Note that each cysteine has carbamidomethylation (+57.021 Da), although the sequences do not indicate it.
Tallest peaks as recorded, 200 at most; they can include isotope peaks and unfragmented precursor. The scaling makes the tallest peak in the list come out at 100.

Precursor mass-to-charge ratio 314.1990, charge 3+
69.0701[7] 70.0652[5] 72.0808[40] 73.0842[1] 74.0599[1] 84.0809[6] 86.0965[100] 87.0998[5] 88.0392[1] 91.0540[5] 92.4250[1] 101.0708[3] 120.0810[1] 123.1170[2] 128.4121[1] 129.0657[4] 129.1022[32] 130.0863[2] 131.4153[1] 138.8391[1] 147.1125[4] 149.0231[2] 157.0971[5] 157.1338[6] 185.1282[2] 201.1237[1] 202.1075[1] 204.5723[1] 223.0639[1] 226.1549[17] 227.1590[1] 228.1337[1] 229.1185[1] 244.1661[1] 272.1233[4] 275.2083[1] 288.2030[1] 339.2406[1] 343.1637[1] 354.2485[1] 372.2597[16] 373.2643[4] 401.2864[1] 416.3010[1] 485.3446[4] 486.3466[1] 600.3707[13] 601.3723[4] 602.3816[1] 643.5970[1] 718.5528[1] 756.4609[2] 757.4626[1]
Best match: IAGVDLPKK - 0.99
Mods: none | Chemical formula: C43H77N11O12 | Calculated mass: 939.5753 Da | Error: -0.2 ppm | Matched intensity: 91% | Backbone bonds with an ion: 6 of 8 | Protein: Small ribosomal subunit protein uS13 (rpsM, P56020) | Location: 4-12 | Species: Helicobacter pylori | Neutral mass: 939.575 Da | Stretches of unproven order: I1-A2, G3-V4
Identified fragments: 70.07 imm P; 72.08 imm V; 73.08 imm V 13C; 74.06 y1++; 84.08 imm K-NH3; 86.10 imm L/I; 87.10 imm L/I 13C; 88.04 imm D; 101.07 internal-AG-CO; 129.07 internal-AG; 129.10 y1-H2O; 130.09 y1-NH3; 147.11 y1; 157.10 internal-GV; 157.13 a2; 185.13 b2; 201.12 internal-DL-CO; 226.15 internal-PK; 227.16 internal-PK 13C; 228.13 internal-AGV; 229.12 internal-DL; 272.12 internal-GVD; 275.21 y2; 339.24 internal-LPK; 343.16 internal-AGVD; 354.25 y3-H2O; 372.26 y3; 373.26 y3 13C; 485.34 y4; 486.35 y4 13C; 600.37 y5; 601.37 y5 13C; 756.46 y7; 757.46 y7 13C

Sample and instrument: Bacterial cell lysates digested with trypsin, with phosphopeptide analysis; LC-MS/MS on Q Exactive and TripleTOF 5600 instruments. Sample conditions: organism: Helicobacter pylori. The enzyme used for digestion was trypsin.